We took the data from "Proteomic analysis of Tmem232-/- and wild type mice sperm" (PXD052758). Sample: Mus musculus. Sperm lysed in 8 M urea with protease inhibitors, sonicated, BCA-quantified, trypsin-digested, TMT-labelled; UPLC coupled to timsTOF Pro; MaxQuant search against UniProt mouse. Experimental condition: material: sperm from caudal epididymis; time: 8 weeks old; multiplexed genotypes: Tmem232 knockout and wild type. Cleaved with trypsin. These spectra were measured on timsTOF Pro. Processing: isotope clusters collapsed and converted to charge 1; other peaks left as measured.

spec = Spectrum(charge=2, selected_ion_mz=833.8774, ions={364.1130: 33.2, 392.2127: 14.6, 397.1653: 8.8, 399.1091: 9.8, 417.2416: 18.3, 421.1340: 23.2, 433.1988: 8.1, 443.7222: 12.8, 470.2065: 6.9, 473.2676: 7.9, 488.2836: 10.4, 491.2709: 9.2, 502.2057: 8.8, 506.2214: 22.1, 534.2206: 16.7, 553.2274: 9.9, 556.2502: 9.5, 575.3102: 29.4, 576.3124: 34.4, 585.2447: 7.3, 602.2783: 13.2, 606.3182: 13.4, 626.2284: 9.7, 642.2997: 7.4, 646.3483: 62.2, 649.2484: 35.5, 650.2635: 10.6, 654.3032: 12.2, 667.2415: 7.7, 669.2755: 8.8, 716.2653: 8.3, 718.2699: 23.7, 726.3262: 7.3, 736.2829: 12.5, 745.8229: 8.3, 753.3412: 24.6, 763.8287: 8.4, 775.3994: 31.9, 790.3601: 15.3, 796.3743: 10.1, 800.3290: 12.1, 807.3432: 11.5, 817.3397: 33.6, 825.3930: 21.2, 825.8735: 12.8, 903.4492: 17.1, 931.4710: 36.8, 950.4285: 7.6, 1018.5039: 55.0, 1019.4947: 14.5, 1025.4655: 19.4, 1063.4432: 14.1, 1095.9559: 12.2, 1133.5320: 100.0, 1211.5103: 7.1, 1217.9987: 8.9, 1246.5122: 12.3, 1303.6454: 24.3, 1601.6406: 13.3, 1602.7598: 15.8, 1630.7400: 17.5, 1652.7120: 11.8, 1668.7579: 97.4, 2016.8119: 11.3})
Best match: M(ox)SEGIDSVPEDVSGTK
Confidence in the match: strong, 90%
Bond coverage: 6 of 15 | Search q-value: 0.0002 | Protein: Fibrous sheath CABYR-binding protein (Fscb, A1EGX6) | Residues: 1040-1055 | Species: Mus musculus | Measured neutral mass: 1665.740 Da
Ion assignments: 364.1130 b_3+; 392.2127 y_4+; 421.1340 b_4+; 473.2676 y_5-H2O+; 534.2206 b_5+; 649.2484 b_6+; 718.2699 b_7-H2O+; 736.2829 b_7+; 817.3397 b_8-H2O+; 931.4710 y_9+; 1018.5039 y_10+; 1133.5320 y_11+; 1303.6454 y_13+